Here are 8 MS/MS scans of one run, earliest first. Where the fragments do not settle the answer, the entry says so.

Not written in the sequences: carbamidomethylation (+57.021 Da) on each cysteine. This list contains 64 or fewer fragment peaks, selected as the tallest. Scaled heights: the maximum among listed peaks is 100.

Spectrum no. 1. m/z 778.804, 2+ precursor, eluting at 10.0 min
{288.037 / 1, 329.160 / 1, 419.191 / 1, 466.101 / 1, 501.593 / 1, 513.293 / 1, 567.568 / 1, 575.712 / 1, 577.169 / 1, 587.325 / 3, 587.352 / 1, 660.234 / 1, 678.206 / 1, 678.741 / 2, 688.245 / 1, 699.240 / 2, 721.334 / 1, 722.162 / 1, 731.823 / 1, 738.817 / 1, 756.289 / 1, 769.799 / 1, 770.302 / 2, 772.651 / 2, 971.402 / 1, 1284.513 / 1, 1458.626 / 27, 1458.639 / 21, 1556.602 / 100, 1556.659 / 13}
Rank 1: GDRDES(+79.97)DDGGVAQR
Est. probability: 0.60
Alternative assignments: none of these (0.40)
Peak assignments:
m/z 329.160: b3
m/z 587.325: y6
m/z 769.799: parent-H2O^2
m/z 770.302: parent-NH3^2
m/z 1284.513: b13-H3PO4
m/z 1556.602: parent

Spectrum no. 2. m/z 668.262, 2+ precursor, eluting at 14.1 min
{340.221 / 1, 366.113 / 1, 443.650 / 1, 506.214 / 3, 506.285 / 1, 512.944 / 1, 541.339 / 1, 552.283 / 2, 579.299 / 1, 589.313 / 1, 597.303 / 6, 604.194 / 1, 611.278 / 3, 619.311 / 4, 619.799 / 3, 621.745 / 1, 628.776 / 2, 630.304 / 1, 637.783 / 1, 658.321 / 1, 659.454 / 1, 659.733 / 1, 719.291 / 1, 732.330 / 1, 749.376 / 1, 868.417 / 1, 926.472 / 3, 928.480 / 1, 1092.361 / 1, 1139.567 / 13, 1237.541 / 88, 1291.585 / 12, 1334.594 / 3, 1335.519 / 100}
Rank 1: RS(+79.97)LS(+79.97)GSSPCPK
Est. probability: 0.55
Alternative assignments: none of these (0.45)
Peak assignments:
m/z 366.113: b6-NH3^2
m/z 506.214: b4-H3PO4
m/z 604.194: b4
m/z 732.330: y7
m/z 1092.361: b9
m/z 1335.519: parent

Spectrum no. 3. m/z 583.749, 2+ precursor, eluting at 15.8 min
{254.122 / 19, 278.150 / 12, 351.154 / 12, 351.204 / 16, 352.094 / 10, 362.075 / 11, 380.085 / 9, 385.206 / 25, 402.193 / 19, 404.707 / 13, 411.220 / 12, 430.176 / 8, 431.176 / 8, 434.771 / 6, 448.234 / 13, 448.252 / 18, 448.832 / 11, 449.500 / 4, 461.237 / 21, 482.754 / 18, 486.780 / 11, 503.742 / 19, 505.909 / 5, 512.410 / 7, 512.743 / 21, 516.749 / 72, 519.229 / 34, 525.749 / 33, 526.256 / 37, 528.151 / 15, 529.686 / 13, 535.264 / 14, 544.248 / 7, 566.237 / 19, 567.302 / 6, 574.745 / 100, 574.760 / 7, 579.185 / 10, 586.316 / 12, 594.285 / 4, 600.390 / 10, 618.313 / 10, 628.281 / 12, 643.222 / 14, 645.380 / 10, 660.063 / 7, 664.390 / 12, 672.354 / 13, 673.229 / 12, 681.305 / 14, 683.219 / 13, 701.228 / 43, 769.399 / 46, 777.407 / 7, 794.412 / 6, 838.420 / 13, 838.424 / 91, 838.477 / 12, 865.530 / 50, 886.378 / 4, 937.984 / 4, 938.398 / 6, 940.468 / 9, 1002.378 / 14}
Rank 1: ETS(+79.97)PSHPGFK
Est. probability: 0.80
Alternative assignments: ET(+79.97)SPSHPGFK (0.15)
Localization is not certain.
Species: Homo sapiens
Peak assignments, taking the likeliest candidate:
m/z 351.204: y3
m/z 352.094: internal S(+79.97)PS
m/z 380.085: b3-H2O
m/z 385.206: y7^2
m/z 448.252: y4
m/z 519.229: y9^2
m/z 574.745: parent-H2O^2
m/z 672.354: y6
m/z 701.228: b6-H2O
m/z 769.399: y7
m/z 838.420: y8-H3PO4
m/z 1002.378: b9-H2O

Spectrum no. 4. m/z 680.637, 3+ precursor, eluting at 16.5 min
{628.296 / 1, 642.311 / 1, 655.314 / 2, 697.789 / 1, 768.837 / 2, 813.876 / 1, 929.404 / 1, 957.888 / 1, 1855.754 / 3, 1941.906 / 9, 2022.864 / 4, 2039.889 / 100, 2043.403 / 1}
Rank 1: ALMTSHGSVEGRS(+79.97)PSSNDK
Est. probability: 0.30
Alternative assignments: ALMTSHGSVEGRSPSS(+79.97)NDK (0.10); ALMTSHGSVEGRSPS(+79.97)SNDK (0.10); ALMTSHGS(+79.97)VEGRSPSSNDK (0.05); none of these (0.45)
Localization is not certain.
Peak assignments, taking the likeliest candidate:
m/z 768.837: y14^2
m/z 813.876: y16-H3PO4^2
m/z 1855.754: y17
m/z 2039.889: parent

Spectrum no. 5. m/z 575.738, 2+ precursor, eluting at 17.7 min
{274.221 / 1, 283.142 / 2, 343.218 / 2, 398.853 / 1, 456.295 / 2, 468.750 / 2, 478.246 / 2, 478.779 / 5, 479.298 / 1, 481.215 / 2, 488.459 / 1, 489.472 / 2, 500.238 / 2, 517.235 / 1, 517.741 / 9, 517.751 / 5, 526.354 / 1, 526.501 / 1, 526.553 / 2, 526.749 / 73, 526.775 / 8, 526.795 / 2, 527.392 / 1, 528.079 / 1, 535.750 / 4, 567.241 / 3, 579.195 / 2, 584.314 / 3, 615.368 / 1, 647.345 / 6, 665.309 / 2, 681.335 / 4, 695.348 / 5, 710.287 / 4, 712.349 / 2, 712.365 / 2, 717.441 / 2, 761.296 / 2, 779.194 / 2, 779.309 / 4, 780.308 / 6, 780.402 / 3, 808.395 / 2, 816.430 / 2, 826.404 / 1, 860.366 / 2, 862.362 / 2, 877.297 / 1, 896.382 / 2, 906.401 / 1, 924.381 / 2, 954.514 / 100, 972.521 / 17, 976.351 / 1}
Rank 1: RS(+79.97)DSAIS(+79.97)VR
Est. probability: 0.75
Alternative assignments: RSDS(+79.97)AIS(+79.97)VR (0.20); RS(+79.97)DS(+79.97)AISVR (0.05)
Localization is not certain.
Species: Homo sapiens
Peak assignments, taking the likeliest candidate:
m/z 456.295: y4-H3PO4
m/z 526.749: parent-H3PO4^2
m/z 579.195: b5-H2O
m/z 710.287: b6
m/z 712.349: y6
m/z 779.309: b7-H3PO4
m/z 877.297: b7
m/z 896.382: y8-H3PO4
m/z 976.351: b8

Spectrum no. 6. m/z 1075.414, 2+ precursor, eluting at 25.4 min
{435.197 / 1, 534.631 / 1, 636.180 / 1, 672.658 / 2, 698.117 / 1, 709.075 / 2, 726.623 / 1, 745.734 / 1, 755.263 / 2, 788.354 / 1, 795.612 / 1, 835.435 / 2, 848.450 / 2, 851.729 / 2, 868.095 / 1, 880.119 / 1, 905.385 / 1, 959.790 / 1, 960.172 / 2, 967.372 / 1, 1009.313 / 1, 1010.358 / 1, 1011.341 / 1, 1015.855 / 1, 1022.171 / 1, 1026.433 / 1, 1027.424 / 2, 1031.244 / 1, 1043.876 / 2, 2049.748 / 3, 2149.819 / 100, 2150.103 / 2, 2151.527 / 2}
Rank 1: SEAGHAS(+79.97)S(+79.97)PDSEVTSLCQK
Est. probability: 0.15
Alternative assignments: SEAGHASS(+79.97)PDS(+79.97)EVTSLCQK (0.15); SEAGHAS(+79.97)SPDS(+79.97)EVTSLCQK (0.10); none of these (0.60)
Localization is not certain.
Peak assignments, taking the likeliest candidate:
m/z 435.197: y3
m/z 835.435: y7
m/z 967.372: y17^2
m/z 1026.433: parent-H3PO4^2
m/z 2149.819: parent

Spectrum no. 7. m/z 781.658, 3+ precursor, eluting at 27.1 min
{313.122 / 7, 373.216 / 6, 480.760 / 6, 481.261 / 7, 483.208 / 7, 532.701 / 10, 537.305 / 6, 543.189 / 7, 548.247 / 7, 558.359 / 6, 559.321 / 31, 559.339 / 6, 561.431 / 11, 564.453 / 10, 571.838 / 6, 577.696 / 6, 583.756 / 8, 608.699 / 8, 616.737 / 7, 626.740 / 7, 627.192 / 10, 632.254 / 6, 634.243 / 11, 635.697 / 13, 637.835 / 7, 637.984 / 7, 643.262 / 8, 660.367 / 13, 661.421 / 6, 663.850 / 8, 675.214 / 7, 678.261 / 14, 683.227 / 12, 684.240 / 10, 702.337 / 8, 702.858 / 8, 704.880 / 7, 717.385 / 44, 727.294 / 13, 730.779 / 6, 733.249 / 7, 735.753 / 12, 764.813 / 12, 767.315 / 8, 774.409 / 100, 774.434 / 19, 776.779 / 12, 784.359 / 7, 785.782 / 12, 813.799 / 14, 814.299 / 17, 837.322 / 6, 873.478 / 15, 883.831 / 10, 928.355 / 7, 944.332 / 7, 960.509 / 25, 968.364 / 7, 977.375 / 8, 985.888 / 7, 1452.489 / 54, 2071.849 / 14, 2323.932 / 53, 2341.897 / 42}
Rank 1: RTSS(+79.97)TCS(+79.97)NESLSVGGTSVTPR
Est. probability: 0.15
Alternative assignments: RTS(+79.97)STCS(+79.97)NESLSVGGTSVTPR (0.15); RTSST(+79.97)CS(+79.97)NESLSVGGTSVTPR (0.10); RTS(+79.97)S(+79.97)TCSNESLSVGGTSVTPR (0.10); none of these (0.50)
Localization is not certain.
Peak assignments, taking the likeliest candidate:
m/z 373.216: y3
m/z 480.760: y10^2
m/z 481.261: y10^2+i
m/z 537.305: y11^2
m/z 543.189: b9-H3PO4^2
m/z 559.321: y5
m/z 627.192: b10-NH3^2
m/z 635.697: b10^2
m/z 660.367: y6
m/z 683.227: b11-H2O^2
m/z 717.385: y7
m/z 735.753: b12^2
m/z 764.813: b14-H3PO4^2
m/z 774.409: y8
m/z 776.779: b13-NH3^2
m/z 813.799: b14^2
m/z 814.299: b14^2+i
m/z 873.478: y9
m/z 883.831: b16-H2O^2
m/z 960.509: y10
m/z 977.375: b18-NH3^2
m/z 985.888: b18^2
m/z 1452.489: b12-H2O

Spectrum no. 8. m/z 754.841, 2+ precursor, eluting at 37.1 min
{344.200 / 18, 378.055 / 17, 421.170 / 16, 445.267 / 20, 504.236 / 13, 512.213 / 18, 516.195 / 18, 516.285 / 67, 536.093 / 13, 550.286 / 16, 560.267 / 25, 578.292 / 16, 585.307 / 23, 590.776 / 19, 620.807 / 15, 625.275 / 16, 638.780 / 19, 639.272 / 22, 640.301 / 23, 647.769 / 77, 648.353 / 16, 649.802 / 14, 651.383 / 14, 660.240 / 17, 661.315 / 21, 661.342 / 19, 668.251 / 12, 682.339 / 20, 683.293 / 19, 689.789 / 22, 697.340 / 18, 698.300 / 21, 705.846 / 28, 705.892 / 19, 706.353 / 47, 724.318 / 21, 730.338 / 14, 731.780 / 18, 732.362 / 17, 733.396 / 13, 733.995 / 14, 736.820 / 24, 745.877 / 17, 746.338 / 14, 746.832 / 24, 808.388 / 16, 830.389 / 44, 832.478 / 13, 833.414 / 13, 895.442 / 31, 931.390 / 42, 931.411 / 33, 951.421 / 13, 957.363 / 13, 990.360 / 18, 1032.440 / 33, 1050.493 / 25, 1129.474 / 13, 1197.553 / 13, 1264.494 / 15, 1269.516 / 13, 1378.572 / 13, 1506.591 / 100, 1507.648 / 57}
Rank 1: LTFDTTFS(+79.97)PNTGK
Est. probability: 0.99
Modifications: phosphorylation on S8; Species: Homo sapiens
Peak assignments:
m/z 344.200: b3-H2O
m/z 516.285: y5
m/z 550.286: a5
m/z 560.267: b5-H2O
m/z 578.292: b5
m/z 585.307: y6-H3PO4
m/z 647.769: y11^2
m/z 661.315: b6-H2O
m/z 689.789: y12-NH3^2
m/z 698.300: y12^2
m/z 705.846: parent-H3PO4^2
m/z 706.353: parent-H3PO4^2+i
m/z 732.362: y7-H3PO4
m/z 746.338: parent-NH3^2
m/z 808.388: b7-H2O
m/z 833.414: y8-H3PO4
m/z 931.390: y8
m/z 1032.440: y9
m/z 1129.474: y10-H2O
m/z 1378.572: y12-NH3

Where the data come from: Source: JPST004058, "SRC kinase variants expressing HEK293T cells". In terms of species, the sample is from Homo sapiens. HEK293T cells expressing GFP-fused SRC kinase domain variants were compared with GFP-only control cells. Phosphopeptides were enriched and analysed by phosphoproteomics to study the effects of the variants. Conditions of this sample: strain: HEK293T; material: cell lysate; extract: TiO2 phosphopeptide enrichment; genotype: GFP only (control). Proteins were digested with trypsin.